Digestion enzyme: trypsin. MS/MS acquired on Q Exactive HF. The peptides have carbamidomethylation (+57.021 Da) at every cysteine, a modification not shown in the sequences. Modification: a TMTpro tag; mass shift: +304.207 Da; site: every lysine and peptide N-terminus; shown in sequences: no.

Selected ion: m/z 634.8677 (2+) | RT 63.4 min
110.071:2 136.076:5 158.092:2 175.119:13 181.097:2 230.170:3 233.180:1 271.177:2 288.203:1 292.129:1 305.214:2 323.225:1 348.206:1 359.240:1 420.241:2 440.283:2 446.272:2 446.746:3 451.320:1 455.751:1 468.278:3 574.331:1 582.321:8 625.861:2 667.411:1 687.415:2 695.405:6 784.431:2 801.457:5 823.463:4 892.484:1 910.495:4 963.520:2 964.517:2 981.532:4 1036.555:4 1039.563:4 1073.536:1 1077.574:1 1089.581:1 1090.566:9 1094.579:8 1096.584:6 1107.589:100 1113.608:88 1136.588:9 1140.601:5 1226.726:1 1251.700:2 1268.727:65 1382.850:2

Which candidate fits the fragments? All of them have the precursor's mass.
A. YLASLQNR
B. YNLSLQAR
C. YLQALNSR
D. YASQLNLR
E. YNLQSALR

E - YNLQSALR. Matched b and y ions per candidate: 3 for A, 7 for B, 3 for C, 5 for D and 13 for E.

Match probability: 99%
Peak annotations:
- 136.076: imm Y
- 158.092: y1-NH3
- 175.119: y1
- 271.177: y2-NH3
- 288.203: y2
- 305.214: intact tag
- 359.240: y3
- 440.283: a1
- 446.272: y4
- 468.278: b1
- 574.331: y5
- 582.321: b2
- 625.861: p-H2O++
- 667.411: a3
- 687.415: y6
- 695.405: b3
- 784.431: y7-NH3
- 801.457: y7
- 823.463: b4
- 892.484: b5-H2O
- 910.495: b5
- 963.520: b6-H2O
- 981.532: b6
- 1268.727: p